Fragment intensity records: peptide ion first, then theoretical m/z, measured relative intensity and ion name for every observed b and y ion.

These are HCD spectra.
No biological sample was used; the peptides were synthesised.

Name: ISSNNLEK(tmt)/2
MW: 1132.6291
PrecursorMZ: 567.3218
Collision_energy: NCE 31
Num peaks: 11
201.123 10 b2+
376.276 52 y1+
423.748 6 y5++
505.318 100 y2+
516.241 7 b5+
618.402 27 y3+
629.325 7 b6+
732.445 25 y4+
846.488 6 y5+
933.520 12 y6+
1020.552 7 y7+

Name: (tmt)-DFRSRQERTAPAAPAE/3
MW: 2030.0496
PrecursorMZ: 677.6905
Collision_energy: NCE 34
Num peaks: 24
148.060 18 y1+
219.098 21 y2+
316.150 100 y3+
324.687 4 b3++
345.197 50 b1+
387.187 11 y4+
446.254 7 b5++
510.283 7 b6++
555.277 7 y6+
574.804 7 b7++
626.314 4 y7+
648.367 7 b3+
648.836 4 y12++
652.855 7 b8++
692.352 11 y13++
738.897 4 b10++
770.403 7 y14++
787.423 7 b11++
822.942 21 b12++
843.937 29 y15++
858.461 46 b13++
883.463 7 y9+
942.505 4 b15++
1140.564 4 y11+

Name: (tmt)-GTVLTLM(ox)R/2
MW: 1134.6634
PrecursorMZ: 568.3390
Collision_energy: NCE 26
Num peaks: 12
175.119 100 y1+
287.192 17 b1+
388.239 19 b2+
435.238 4 y3+
487.308 30 b3+
600.392 51 b4+
649.370 11 y5+
701.440 69 b5+
748.439 10 y6+
814.524 78 b6+
849.486 9 y7+
961.559 48 b7+

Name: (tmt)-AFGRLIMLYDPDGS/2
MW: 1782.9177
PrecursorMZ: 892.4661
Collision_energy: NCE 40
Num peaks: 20
106.050 2 y1+
163.071 2 y2+
278.098 4 y3+
301.207 23 b1+
375.151 27 y4+
448.276 10 b2+
490.178 3 y5+
505.297 7 b3+
509.807 37 b7++
566.349 26 b8++
647.881 15 b9++
661.398 10 b4+
705.394 100 b10++
774.482 3 b5+
811.434 6 b12++
887.566 5 b6+
1018.607 11 b7+
1131.691 6 b8+
1294.754 1 b9+
1409.781 11 b10+

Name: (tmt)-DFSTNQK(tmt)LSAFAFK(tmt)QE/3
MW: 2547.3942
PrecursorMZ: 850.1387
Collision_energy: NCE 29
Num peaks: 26
345.197 61 b1+
492.266 15 b2+
579.298 15 b3+
633.377 33 y3+
640.356 91 b7++
680.345 7 b4+
696.898 100 b8++
740.414 61 b9++
775.933 67 b10++
780.445 37 y4+
794.388 9 b5+
813.985 24 y10++
849.467 72 b11++
851.482 85 y5+
878.014 17 y11++
884.985 54 b12++
922.447 7 b6+
935.035 11 y12++
958.520 26 b13++
985.559 15 y13++
998.551 35 y6+
1029.075 20 y14++
1069.588 24 y7+
1102.609 41 y15++
1156.620 43 y8+
1269.704 20 y9+

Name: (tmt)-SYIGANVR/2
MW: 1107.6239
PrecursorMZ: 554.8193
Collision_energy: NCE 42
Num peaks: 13
175.119 100 y1+
274.187 15 y2+
317.202 44 b1+
388.230 4 y3+
459.267 6 y4+
480.266 77 b2+
516.289 27 y5+
593.350 38 b3+
629.373 20 y6+
650.371 89 b4+
721.408 58 b5+
792.436 25 y7+
835.451 51 b6+

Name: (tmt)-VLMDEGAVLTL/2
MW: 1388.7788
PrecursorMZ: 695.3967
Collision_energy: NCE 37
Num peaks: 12
132.102 6 y1+
233.150 32 y2+
329.239 12 b1+
346.234 1 y3+
442.323 12 b2+
573.361 16 y6+
688.390 30 b4+
817.430 10 y8+
874.454 56 b6+
945.491 100 b7+
1044.560 32 b8+
1157.644 2 b9+

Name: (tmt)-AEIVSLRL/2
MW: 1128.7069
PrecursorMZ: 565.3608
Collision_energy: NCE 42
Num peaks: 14
132.102 6 y1+
288.203 14 y2+
301.207 30 b1+
401.287 6 y3+
430.250 90 b2+
488.319 8 y4+
499.813 19 b7++
543.334 100 b3+
587.388 25 y5+
642.402 62 b4+
700.472 17 y6+
729.434 64 b5+
829.514 11 y7+
842.518 12 b6+

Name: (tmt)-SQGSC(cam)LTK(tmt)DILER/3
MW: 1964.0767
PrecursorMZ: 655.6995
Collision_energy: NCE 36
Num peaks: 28
175.119 56 y1+
304.162 3 y2+
317.202 10 b1+
417.246 5 y3+
445.261 6 b2+
501.811 3 y6++
502.282 5 b3+
530.330 53 y4+
552.335 5 y7++
589.314 7 b4+
608.877 3 y8++
645.357 7 y5+
660.871 9 b8++
688.892 3 y9++
718.384 100 b9++
732.408 3 y10++
749.345 11 b5+
760.919 11 y11++
774.926 21 b10++
824.948 9 y12++
831.468 20 b11++
862.429 5 b6+
895.990 45 b12++
963.477 3 b7+
1002.615 3 y6+
1103.662 3 y7+
1216.746 1 y8+
1520.830 1 y11+

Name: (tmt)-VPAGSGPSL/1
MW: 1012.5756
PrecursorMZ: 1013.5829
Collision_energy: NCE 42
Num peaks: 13
219.134 13 y2+
316.187 37 y3+
329.239 100 b1+
373.208 10 y4+
426.291 11 b2+
460.240 2 y5+
497.328 8 b3+
517.262 2 y6+
554.350 7 b4+
588.299 1 y7+
641.382 4 b5+
685.352 3 y8+
698.403 2 b6+

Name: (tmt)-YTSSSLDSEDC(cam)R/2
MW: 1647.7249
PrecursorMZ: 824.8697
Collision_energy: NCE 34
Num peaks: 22
175.119 8 y1+
335.150 100 y2+
393.234 16 b1+
450.177 7 y3+
494.281 8 b2+
579.219 1 y4+
581.313 5 b3+
666.251 35 y5+
668.345 5 b4+
755.377 7 b5+
781.278 3 y6+
868.461 5 b6+
894.362 1 y7+
981.394 2 y8+
983.488 22 b7+
1068.426 2 y9+
1070.520 2 b8+
1155.458 4 y10+
1199.563 3 b9+
1256.506 6 y11+
1314.590 16 b10+
1474.620 1 b11+

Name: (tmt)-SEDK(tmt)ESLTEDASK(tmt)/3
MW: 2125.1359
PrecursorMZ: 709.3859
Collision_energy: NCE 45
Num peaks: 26
317.202 25 b1+
376.276 42 y1+
446.245 27 b2+
459.768 7 b4++
463.308 34 y2+
524.290 22 b5++
534.345 69 y3+
561.272 100 b3+
567.806 25 b6++
624.348 8 b7++
649.372 21 y4+
674.872 4 b8++
739.393 4 b9++
778.414 12 y5+
783.443 3 y10++
796.906 17 b10++
832.425 2 b11++
879.462 15 y6+
918.530 3 b4+
992.546 4 y7+
1047.572 6 b5+
1079.578 6 y8+
1134.604 3 b6+
1208.621 3 y9+
1247.688 1 b7+
1592.806 2 b10+